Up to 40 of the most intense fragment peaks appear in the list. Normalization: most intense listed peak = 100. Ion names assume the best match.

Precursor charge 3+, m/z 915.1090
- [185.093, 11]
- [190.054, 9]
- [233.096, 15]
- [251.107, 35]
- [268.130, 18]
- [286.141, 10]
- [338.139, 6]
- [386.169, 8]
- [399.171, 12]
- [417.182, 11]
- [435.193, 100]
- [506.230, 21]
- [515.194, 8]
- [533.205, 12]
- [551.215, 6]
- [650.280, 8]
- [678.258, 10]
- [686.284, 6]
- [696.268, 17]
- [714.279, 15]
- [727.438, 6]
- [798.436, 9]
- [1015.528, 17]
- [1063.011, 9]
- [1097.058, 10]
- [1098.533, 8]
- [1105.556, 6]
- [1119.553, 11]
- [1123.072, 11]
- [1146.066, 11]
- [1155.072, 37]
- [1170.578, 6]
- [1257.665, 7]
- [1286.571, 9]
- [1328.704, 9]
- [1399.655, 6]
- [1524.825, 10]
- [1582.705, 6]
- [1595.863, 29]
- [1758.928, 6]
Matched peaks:
251.11,y2
338.14,y3
435.19,y4
506.23,y5
1015.53,y19++
1097.06,y20++
1170.58,y21++
551.22,b6
714.28,b7
1582.71,b15
1063.01,b20++
1119.55,b21++
1155.07,b22++
233.10,y2-H2O
417.18,y4-H2O
386.17,b5-H2O
533.21,b6-H2O
650.28,b7-CH4SO
696.27,b7-H2O
1146.07,b22-H2O++
686.28,a7
185.09,int. PS
268.13,int. PST-H2O
286.14,int. PST
Leading candidate: SGGTTM[Oxidation]YPGIADRMQKEITALAPSTM
Probability correct: 90%
Modified residues: oxidation on M6; Molecular formula: C115H191N31O40S3; Theoretical neutral mass: 2742.3027 Da; Explained intensity: 72%; Bonds covered: 9 of 25; Measured neutral mass: 2742.305 Da; Cleavage: one end was not made by the enzyme; Order not fixed by the main ion series: S1-T5, P8-Q15, K16-A20, T25-M26

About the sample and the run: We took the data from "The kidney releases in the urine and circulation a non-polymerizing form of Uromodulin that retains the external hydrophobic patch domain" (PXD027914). Biological source: Homo sapiens. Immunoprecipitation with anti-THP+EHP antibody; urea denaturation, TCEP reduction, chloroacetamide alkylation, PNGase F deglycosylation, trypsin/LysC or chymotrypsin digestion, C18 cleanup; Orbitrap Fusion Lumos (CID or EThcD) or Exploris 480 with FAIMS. Conditions of this sample: method: Orbitrap Fusion Lumos, chymotrypsin digest, EThcD. The enzyme used for digestion was chymotrypsin. Fragmentation mode: HCD.